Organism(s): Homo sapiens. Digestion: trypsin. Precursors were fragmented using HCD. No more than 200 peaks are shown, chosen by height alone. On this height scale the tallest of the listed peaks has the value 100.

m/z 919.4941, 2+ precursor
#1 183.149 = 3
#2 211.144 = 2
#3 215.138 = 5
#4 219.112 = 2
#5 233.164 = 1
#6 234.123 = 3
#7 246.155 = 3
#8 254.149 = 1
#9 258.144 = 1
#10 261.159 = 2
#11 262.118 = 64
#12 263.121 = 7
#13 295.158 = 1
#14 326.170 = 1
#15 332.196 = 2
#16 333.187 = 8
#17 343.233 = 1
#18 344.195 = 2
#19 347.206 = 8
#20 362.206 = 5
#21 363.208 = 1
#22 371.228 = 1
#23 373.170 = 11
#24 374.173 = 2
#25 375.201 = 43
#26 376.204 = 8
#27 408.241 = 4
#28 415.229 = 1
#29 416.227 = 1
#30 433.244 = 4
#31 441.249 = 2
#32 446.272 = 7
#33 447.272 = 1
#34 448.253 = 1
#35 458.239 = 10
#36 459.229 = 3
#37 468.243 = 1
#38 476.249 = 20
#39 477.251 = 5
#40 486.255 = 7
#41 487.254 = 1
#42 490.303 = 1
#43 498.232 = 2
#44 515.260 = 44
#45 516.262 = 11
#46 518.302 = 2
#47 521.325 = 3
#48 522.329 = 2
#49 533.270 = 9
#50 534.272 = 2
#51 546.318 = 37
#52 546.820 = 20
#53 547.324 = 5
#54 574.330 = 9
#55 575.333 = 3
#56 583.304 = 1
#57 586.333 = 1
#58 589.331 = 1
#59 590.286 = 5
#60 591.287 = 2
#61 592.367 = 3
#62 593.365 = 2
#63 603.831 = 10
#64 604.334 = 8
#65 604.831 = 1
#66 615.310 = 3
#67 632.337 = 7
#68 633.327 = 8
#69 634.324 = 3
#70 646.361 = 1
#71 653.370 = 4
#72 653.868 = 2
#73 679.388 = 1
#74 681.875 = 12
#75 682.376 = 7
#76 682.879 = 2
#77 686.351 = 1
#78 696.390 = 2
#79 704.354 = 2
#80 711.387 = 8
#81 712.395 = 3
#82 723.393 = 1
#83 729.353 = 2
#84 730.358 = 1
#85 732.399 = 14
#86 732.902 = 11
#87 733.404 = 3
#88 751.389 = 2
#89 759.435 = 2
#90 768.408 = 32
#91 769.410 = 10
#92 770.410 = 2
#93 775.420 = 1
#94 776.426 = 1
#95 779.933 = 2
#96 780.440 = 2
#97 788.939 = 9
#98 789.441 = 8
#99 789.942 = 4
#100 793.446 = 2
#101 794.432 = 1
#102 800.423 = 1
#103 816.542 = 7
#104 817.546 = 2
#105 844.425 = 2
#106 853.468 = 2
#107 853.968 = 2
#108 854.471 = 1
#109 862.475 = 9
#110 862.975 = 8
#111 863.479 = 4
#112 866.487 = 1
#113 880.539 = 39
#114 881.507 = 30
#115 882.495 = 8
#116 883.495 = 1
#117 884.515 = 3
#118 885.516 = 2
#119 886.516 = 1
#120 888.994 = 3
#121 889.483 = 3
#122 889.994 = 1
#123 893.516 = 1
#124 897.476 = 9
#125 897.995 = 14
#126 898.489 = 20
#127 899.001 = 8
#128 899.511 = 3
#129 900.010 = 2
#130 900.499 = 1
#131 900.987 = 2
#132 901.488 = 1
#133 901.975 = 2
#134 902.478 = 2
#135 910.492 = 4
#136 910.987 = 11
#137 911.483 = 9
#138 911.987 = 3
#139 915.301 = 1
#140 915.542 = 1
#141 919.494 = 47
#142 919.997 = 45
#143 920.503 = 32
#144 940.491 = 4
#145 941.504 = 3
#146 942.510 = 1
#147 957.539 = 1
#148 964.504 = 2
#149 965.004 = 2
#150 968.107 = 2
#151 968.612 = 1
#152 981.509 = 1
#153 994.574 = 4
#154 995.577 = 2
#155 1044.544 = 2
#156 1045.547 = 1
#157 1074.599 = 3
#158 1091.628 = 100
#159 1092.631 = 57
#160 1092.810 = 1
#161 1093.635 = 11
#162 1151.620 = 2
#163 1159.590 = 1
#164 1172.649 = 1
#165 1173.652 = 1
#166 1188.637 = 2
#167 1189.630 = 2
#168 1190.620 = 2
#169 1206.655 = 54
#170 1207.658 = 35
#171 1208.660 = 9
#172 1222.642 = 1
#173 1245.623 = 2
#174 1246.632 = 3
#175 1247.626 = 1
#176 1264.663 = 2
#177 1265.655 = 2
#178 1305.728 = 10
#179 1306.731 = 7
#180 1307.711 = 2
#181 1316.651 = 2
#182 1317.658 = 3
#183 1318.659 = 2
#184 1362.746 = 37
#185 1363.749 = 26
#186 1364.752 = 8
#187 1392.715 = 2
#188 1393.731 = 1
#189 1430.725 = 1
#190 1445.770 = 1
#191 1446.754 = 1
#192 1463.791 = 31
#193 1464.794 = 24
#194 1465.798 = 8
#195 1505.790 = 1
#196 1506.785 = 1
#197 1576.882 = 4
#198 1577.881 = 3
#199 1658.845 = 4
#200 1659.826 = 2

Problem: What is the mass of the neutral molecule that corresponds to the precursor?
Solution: 1836.974 Da = 2 × (m/z − 1.00728).

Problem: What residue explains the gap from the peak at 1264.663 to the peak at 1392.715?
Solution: The interval measures 128.052 and matches glutamine (Q), residue mass 128.059.

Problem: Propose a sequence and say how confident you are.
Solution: [Carbamyl]-AFLTGVDPILGHQLSAR, 99%

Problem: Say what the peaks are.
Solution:
183.15 → PI-28 internal
211.14 → PI internal
215.14 → LT internal
233.16 → FL-28 internal
234.12 → a2
246.16 → y2
258.14 → TGV internal
261.16 → FL internal
262.12 → b2
263.12 → b2 13C
326.17 → DPI internal
333.19 → y3
344.20 → FLT-18 internal
347.21 → a3
362.21 → FLT internal
363.21 → FLT internal 13C
371.23 → LTGV internal
373.17 → TGVD internal
374.17 → TGVD internal 13C
375.20 → b3
376.20 → b3 13C
441.25 → y8^2
446.27 → y4
447.27 → y4 13C
448.25 → a4
458.24 → b4-18
476.25 → b4
477.25 → b4 13C
515.26 → b5-18
516.26 → b5-18 13C
533.27 → b5
534.27 → b5 13C
546.32 → y10^2
546.82 → y10^2 13C
547.32 → y10^2 13C2
574.33 → y5
575.33 → y5 13C
603.83 → y11^2
604.33 → y11^2 13C
604.83 → y11^2 13C2
632.34 → b6
646.36 → PILGHQ internal
653.37 → y12^2
653.87 → y12^2 13C
681.88 → y13^2
682.38 → y13^2 13C
682.88 → y13^2 13C2
711.39 → y6
712.40 → y6 13C
723.39 → y14-18^2
729.35 → b7-18
730.36 → b7-18 13C
732.40 → y14^2
732.90 → y14^2 13C
733.40 → y14^2 13C2
751.39 → y7-17
768.41 → y7
769.41 → y7 13C
770.41 → y7 13C2
779.93 → y15-18^2
780.44 → y15-18^2 13C
788.94 → y15^2
789.44 → y15^2 13C
789.94 → y15^2 13C2
844.43 → b8
853.47 → y16-18^2
853.97 → y16-18^2 13C
854.47 → y16-18^2 13C2
862.48 → y16^2
862.98 → y16^2 13C
863.48 → y16^2 13C2
910.49 → precursor-18^2
910.99 → precursor-17^2
911.48 → precursor-17^2 13C
911.99 → precursor-17^2 13C2
919.49 → precursor^2
920.00 → precursor^2 13C
920.50 → precursor^2 13C2
994.57 → y9
995.58 → y9 13C
1074.60 → y10-17
1091.63 → y10
1092.63 → y10 13C
1093.64 → y10 13C2
1188.64 → y11-18
1189.63 → y11-17
1206.66 → y11
1207.66 → y11 13C
1208.66 → y11 13C2
1264.66 → b12
1265.66 → b12 13C
1305.73 → y12
1306.73 → y12 13C
1362.75 → y13
1363.75 → y13 13C
1364.75 → y13 13C2
1392.72 → b13
1445.77 → y14-18
1446.75 → y14-17
1463.79 → y14
1464.79 → y14 13C
1465.80 → y14 13C2
1576.88 → y15
1577.88 → y15 13C